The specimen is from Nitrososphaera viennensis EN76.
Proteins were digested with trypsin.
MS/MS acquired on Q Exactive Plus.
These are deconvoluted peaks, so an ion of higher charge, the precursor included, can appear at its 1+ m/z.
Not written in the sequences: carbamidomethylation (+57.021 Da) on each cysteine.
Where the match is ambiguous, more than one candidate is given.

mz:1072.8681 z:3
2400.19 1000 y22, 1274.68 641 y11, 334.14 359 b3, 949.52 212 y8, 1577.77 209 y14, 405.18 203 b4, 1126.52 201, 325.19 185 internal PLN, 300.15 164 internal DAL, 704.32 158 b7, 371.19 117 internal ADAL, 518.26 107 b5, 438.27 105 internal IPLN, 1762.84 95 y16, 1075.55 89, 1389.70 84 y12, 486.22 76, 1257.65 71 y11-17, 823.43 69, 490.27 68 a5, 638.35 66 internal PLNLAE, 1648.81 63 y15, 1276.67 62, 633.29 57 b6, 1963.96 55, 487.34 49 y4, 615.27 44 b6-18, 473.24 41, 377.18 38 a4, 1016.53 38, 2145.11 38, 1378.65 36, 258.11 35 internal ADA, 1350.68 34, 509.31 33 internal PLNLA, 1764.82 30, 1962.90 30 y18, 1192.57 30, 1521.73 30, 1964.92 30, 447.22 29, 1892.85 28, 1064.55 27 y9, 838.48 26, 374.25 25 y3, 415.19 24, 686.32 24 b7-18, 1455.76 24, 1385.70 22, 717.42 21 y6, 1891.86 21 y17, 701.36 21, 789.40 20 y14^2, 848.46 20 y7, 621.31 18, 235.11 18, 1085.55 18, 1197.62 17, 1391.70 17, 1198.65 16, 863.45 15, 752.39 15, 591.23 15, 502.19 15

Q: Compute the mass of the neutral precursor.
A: 3215.582 Da, found by subtracting 1.00728 from the m/z and multiplying the difference by 3.

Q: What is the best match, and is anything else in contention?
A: FADALDAIPLNLAENAGMDPIDTMTELRAK
Probability correct: 99%
Runners-up: -

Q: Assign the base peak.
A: The signal at m/z 2400.19 corresponds to y22, namely the last 22 residues (PLNLAENAGMDPIDTMTELRAK), charge 1+.

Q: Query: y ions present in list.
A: y3, y4, y6, y7, y8, y9, y11, y12, y14, y15, y16, y17, y18 and y22.

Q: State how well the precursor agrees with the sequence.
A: The expected m/z is 1072.8687, making the error -0.6 ppm.